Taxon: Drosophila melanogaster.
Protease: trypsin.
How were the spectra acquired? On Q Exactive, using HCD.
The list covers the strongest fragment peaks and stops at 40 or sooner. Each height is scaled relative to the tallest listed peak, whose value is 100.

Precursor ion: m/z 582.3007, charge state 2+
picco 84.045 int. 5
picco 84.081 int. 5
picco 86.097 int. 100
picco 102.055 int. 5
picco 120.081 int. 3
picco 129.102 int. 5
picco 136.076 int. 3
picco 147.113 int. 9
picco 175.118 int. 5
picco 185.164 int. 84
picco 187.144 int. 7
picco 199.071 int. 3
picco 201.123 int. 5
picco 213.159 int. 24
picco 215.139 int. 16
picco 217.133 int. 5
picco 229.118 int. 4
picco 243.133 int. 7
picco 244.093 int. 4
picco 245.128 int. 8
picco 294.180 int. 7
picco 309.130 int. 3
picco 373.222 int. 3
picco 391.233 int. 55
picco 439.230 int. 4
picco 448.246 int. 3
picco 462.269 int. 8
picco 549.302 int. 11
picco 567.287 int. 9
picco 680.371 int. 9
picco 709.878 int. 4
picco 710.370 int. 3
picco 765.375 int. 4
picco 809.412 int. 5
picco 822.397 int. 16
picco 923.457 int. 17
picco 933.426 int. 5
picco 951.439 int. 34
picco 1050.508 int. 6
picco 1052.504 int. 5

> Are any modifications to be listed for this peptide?
No.

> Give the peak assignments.
147.113	y_1 +K
294.180	y_2 +F
391.233	y_3 +P
462.269	y_4 +A
549.302	y_5 +S
765.375	y_7 +SE
822.397	y_8 +G
951.439	y_9 +E
1050.508	y_10 +V
213.159	b_2 +IV
129.102	y_1-H2O
373.222	y_3-H2O
933.426	y_9-H2O
185.164	a_2
201.123	VE-CO internal
217.133	PF-CO internal
229.118	VE internal
245.128	PF internal
84.045	imm(E-H2O)
84.081	imm(K-NH3)
86.097	imm(L/I)
102.055	imm(E)
120.081	imm(F)

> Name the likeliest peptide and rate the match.
IVEGSESAPFK
Assignment confidence: 0.99
Lower-ranked matches: none